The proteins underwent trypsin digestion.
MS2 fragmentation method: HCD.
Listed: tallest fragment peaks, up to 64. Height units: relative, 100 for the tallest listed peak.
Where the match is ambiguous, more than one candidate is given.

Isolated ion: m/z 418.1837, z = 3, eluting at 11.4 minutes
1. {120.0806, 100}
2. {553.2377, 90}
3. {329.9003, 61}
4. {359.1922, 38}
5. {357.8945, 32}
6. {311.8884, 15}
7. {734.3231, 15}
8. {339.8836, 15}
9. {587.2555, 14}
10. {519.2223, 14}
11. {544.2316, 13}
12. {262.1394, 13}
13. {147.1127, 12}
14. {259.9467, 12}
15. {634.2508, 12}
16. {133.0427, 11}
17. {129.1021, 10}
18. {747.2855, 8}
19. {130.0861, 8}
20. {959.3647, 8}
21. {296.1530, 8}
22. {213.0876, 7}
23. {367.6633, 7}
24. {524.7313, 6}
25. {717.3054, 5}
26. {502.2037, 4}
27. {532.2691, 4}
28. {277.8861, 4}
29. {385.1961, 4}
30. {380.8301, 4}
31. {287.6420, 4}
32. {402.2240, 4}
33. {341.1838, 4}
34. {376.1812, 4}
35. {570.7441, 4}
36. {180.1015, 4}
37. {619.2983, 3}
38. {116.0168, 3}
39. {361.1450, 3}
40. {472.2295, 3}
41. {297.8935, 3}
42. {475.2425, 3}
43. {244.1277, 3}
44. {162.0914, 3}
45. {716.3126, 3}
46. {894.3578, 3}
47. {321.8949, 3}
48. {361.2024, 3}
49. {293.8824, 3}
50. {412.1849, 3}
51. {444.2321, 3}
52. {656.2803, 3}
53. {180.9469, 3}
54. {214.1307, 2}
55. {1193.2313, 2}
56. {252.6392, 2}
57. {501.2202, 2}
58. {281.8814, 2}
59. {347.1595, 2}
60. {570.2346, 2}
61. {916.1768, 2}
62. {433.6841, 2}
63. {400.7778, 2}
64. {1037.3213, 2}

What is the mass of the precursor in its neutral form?
Mass (neutral) 1251.529 Da, computed as (m/z − 1.00728) × 3.

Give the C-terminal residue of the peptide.
Lysine, symbol K.

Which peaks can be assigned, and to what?
y1 147.1127
y2 262.1394
y3 359.1922
y3(2+) 180.1015
y4 519.2223
y5 634.2508
y6(2+) 361.1450
y9(2+) 524.7313
y10(2+) 553.2377
b3 361.2024
b4 475.2425
b5 532.2691
b6 619.2983
b7 734.3231
b7(2+) 367.6633
b8 894.3578
y1-18 129.1021
y1-17 130.0861
y2-18 244.1277
y3-18 341.1838
y4-18 501.2202
y4-17 502.2037
y10-18(2+) 544.2316
b7-18 716.3126
b7-17 717.3054
precursor-18(3+) 412.1849
internal-PD 213.0876
internal-GR 214.1307
internal-GRNG 385.1961
imm(F) 120.0806
imm(C(cam)) 133.0427

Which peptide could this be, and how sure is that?
FGRNGSDC(cam)PDK (almost certain)

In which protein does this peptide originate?
Lactotransferrin (LTF, P02788), residues 639 to 649.

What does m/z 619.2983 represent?
Peak m/z 619.2983 -> b6: the first 6 residues (FGRNGS), charge 1+.

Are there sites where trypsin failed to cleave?
Uncut after R3; total 1.

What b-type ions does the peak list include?
b3, b4, b5, b6, b7 and b8.